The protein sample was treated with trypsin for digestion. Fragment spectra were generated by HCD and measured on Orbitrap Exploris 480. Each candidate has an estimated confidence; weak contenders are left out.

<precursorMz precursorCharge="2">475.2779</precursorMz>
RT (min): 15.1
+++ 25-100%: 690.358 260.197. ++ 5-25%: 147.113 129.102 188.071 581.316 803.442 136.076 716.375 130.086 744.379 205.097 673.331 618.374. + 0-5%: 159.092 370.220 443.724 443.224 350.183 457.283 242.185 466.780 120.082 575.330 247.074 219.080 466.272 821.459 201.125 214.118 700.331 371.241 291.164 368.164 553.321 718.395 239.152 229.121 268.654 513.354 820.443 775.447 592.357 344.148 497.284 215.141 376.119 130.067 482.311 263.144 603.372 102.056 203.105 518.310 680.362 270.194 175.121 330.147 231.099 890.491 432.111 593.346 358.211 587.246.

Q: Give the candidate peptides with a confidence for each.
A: RITFGDLK
Probability: 99%

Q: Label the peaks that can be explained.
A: imm F at 120.082, y1-H2O at 129.102, y1-NH3 at 130.086, y1 at 147.113, int. DL-CO at 201.125, int. FG at 205.097, int. IT at 215.141, int. DL at 229.121, y2-H2O at 242.185, y2 at 260.197, b2 at 270.194, b3 at 371.241, parent-H2O++ at 466.272, b4 at 518.310, b5 at 575.330, b6-NH3 at 673.331, y6 at 680.362, b6 at 690.358, a7 at 775.447, b7 at 803.442

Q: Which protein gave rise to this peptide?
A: Phenylalanine--tRNA ligase alpha subunit (pheS, A0A1M5BYM3, Desulfofundulus australicus), residues 220 to 227 (other genes whose proteins hold it: 2).

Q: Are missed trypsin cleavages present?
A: Count: 1. Location: after R1.

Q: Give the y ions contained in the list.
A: y1, y2 and y6.